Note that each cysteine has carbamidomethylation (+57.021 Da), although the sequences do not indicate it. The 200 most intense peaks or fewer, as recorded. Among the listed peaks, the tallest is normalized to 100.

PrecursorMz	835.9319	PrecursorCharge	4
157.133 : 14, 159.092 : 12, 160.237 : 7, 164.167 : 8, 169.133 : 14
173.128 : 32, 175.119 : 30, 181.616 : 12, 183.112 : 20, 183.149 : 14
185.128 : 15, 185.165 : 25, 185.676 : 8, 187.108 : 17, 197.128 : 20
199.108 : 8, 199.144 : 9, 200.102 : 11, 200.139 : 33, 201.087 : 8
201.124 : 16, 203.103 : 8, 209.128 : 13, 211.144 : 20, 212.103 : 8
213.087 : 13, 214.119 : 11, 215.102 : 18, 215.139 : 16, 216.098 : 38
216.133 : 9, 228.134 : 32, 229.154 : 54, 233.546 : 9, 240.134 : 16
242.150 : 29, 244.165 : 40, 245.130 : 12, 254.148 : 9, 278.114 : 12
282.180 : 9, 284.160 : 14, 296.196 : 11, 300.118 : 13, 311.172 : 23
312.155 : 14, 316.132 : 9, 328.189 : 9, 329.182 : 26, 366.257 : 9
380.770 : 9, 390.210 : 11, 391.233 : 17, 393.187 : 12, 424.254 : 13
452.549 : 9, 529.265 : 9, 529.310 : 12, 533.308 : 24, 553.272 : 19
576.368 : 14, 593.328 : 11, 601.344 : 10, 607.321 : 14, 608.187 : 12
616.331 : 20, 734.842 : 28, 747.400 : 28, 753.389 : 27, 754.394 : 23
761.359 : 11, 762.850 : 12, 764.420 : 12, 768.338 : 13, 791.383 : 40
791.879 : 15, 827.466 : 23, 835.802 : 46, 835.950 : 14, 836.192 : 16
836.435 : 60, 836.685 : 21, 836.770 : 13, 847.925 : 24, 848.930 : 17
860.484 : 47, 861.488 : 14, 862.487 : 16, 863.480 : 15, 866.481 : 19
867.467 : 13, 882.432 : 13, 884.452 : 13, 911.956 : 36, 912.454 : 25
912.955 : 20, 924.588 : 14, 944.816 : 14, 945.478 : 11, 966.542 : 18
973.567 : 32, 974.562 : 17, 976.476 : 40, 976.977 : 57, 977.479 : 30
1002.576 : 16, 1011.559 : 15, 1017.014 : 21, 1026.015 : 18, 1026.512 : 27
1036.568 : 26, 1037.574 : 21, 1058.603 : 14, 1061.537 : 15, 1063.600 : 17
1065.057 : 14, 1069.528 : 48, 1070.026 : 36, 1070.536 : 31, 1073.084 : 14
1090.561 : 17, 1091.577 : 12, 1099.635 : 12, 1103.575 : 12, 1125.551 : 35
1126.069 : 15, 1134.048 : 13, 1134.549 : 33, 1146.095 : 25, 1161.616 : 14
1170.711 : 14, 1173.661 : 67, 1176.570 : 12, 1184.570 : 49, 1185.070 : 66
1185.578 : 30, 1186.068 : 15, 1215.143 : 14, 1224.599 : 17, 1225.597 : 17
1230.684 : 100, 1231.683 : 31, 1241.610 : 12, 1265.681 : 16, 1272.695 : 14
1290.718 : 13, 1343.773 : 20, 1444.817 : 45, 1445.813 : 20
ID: DVLKAGYIITESVEQLLCQKCDRFLADR, probability 0.99
Precursor error: +0.9 ppm
Cleavages seen: 15 of 27
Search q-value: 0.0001
Protein match: Methionine--tRNA ligase, cytoplasmic (MetRS, A1ZBE9)
Organism: Drosophila melanogaster
Neutral mass: 3339.698 Da
Annotated peaks:
1185.07  y19^2 13C
976.98  y15^2 13C
1184.57  y19^2
1069.53  y17^2
860.48  b8
791.38  y12^2
976.48  y15^2
1070.03  y17^2 13C
911.96  y14^2
1134.55  y18^2 13C
973.57  b9
1070.54  y17^2 13C2
1185.58  y19^2 13C2
175.12  y1
977.48  y15^2 13C2
734.84  y11^2
747.40  b7
1026.51  y16^2 13C
912.45  y14^2 13C
847.93  y13^2
311.17  y5^2
1017.01  y16-18^2
912.96  y14^2 13C2
215.10  b2
1026.02  y16^2
974.56  b9 13C
187.11  a2
791.88  y12^2 13C
861.49  b8 13C
284.16  b6-17^2
1134.05  y18^2
593.33  b11-18^2
328.19  b3

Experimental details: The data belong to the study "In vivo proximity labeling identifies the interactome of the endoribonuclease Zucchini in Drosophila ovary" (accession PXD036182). Origin (species): Drosophila melanogaster. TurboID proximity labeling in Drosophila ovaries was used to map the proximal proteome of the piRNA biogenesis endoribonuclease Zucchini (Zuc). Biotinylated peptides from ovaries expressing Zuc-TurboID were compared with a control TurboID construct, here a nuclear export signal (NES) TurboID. The sample: material: ovary; genotype: transgenic Zucchini-TurboID; treatment: bait: Zucchini-TurboID; extract: streptavidin-enriched biotinylated peptides. Protease used: trypsin. The spectra come from Orbitrap Eclipse, and fragmentation was by HCD.